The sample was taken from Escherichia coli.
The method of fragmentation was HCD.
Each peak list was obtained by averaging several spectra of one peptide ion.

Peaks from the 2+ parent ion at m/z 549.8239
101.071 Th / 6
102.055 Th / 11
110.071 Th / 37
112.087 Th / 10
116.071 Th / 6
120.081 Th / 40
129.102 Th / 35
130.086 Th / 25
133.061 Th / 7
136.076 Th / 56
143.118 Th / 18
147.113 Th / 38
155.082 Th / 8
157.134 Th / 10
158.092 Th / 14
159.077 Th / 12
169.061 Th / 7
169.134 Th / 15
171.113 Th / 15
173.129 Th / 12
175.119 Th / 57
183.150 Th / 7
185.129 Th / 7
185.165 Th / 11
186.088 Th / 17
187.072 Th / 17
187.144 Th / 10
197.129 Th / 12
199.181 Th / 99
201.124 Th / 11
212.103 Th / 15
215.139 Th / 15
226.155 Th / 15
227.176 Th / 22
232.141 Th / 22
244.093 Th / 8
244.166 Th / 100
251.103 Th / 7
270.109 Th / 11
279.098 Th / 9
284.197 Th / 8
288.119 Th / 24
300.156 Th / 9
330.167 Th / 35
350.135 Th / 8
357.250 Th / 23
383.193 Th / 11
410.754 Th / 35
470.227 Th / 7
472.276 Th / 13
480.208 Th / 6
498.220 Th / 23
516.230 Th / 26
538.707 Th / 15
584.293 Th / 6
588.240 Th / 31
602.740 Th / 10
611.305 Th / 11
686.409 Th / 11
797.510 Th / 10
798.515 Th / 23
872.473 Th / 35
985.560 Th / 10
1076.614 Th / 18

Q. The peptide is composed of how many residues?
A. Length: 10 residues.

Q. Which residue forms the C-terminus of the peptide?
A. K (lysine).

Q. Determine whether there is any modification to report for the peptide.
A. No.

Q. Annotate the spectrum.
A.
mz,ion
147.113,y1 +K
244.166,y2 +P
357.250,y3 +L
472.276,y4 +D
686.409,y6 +TL
872.473,y8 +GE
985.560,y9 +L
227.176,b2 +IL
284.197,b3 +G
129.102,y1-H2O
130.086,y1-NH3
226.155,y2-H2O
199.181,a2
270.109,internal GET-H2O
288.119,internal GET
300.156,internal LGE
330.167,internal TLD
102.055,imm E

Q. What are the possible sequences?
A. ILGETLDLPK
Probability correct: 0.99

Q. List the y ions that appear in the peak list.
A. y1, y2, y3, y4, y6, y8 and y9.

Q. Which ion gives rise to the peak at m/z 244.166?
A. The ion y2 gives the peak at m/z 244.166; it corresponds to the last 2 residues (PK), charge 1+.